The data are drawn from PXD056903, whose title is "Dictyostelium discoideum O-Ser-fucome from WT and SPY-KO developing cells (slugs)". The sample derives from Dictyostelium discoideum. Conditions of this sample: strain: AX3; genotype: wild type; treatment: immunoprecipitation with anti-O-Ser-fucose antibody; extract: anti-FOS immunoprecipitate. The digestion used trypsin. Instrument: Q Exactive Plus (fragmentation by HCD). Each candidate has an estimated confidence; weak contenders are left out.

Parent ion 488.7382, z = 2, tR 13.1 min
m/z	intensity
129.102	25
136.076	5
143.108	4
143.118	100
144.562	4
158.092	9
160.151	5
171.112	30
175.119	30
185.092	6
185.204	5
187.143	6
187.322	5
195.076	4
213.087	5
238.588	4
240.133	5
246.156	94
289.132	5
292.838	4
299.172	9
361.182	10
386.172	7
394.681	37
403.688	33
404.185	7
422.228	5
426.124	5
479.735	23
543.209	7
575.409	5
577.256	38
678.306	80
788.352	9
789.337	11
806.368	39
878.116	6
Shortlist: {"GIQTSEDAR": "99%"}
Modifications: none
Formula: C38H65N13O17
Theoretical neutral mass: 975.4621 Da
Precursor error: -0.3 ppm
Explained intensity: 81%
Cleavages seen: 6 of 8
Organism: Dictyostelium discoideum
Precursor neutral mass: 975.462 Da
Peak assignments:
- a2, 143.12
- y1-17, 158.09
- b2, 171.11
- y1, 175.12
- y2, 246.16
- y5^2, 289.13
- b3, 299.17
- y3, 361.18
- y7-18^2, 394.68
- y7^2, 403.69
- precursor-18^2, 479.74
- y5, 577.26
- y6, 678.31
- y7-18, 788.35
- y7-17, 789.34
- y7, 806.37